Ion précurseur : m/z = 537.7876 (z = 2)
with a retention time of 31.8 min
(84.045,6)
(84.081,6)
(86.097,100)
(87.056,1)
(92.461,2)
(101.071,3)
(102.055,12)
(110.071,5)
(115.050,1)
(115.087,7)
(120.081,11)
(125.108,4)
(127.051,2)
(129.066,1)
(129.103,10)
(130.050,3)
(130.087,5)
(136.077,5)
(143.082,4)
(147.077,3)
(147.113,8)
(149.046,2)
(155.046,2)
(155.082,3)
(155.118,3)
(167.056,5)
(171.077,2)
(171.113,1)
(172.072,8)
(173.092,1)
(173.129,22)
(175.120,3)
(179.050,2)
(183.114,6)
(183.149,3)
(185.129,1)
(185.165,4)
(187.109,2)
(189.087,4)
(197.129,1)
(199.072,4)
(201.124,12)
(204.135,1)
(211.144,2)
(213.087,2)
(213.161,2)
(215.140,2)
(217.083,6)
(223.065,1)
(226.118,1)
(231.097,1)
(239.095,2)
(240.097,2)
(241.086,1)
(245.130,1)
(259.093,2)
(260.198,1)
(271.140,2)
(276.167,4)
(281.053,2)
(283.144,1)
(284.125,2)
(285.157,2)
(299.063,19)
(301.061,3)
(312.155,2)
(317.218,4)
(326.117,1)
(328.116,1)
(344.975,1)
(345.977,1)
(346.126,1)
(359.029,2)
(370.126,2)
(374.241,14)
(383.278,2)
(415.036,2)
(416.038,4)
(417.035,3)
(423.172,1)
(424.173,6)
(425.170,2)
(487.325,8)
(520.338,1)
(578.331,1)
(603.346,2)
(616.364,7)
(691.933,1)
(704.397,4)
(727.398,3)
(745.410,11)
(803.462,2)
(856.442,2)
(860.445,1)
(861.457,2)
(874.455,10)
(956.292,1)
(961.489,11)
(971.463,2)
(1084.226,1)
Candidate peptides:
1) LSEEEIGGLK (99%)
Modifications: none | Calculated monoisotopic mass: 1073.5605 Da | Precursor mass error: +0.2 ppm | Explained intensity: 60% | Bonds covered: 9 of 9 | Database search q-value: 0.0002 | Neutral mass: 1073.561 Da
Explained peaks:
- y1, 147.113
- y2, 260.198
- y3, 317.218
- y4, 374.241
- y5, 487.325
- y6, 616.364
- y7, 745.410
- y8, 874.455
- y9, 961.489
- b2, 201.124
- y1-H2O, 129.103
- y1-NH3, 130.087
- y7-H2O, 727.398
- y8-H2O, 856.442
- b2-H2O, 183.114
- b3-H2O, 312.155
- a2, 173.129
- GG-CO internal, 87.056
- GG internal, 115.050
- IG internal, 171.113
- SE-CO internal, 189.087
- SE-H2O internal, 199.072
- SE internal, 217.083
- EE-CO internal, 231.097
- EE internal, 259.093
- SEE-H2O internal, 328.116
- SEE internal, 346.126
- immonium E-H2O, 84.045
- immonium K-NH3, 84.081
- immonium L/I, 86.097
- immonium E, 102.055

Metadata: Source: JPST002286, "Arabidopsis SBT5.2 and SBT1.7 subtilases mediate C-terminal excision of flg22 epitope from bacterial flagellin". The sample: organism: Arabidopsis thaliana; strain: Columbia; material: submerged culture medium; genotype: wild type; medium: B5 liquid medium with 1% sucrose; extract: Lys-C/trypsin digest. The peptides come from proteins digested with trypsin. Fragmentation was carried out by HCD, with Q Exactive as the instrument.